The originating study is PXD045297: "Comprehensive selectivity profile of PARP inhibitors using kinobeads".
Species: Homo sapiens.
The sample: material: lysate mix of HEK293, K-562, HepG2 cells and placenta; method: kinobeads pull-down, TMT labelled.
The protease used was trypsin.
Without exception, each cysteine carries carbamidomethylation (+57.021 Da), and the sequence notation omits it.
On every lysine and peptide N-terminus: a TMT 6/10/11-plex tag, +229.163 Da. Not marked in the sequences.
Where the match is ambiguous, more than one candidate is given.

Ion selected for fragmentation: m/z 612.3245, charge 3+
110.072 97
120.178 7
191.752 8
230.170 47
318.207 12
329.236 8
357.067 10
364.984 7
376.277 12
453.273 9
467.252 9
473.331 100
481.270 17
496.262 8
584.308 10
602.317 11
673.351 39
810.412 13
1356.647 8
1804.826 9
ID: DAWAHQEGTHPK
Confidence: 90%
PTMs: only the fixed ones
Elemental formula: C76[13C]8H125N21[15N]2O23
Error: -0.6 ppm
Explained intensity: 75%
Bond coverage: 5 of 11
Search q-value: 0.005
Species: Homo sapiens
Measured neutral mass: 1833.952 Da
Order taken from the database: D1-W3, Q6-H10
Peak labels:
imm(H) 110.072
intact tag 230.170
y1 376.277
y2 473.331
b3-H2O 584.308
b3 602.317
b4 673.351
b5 810.412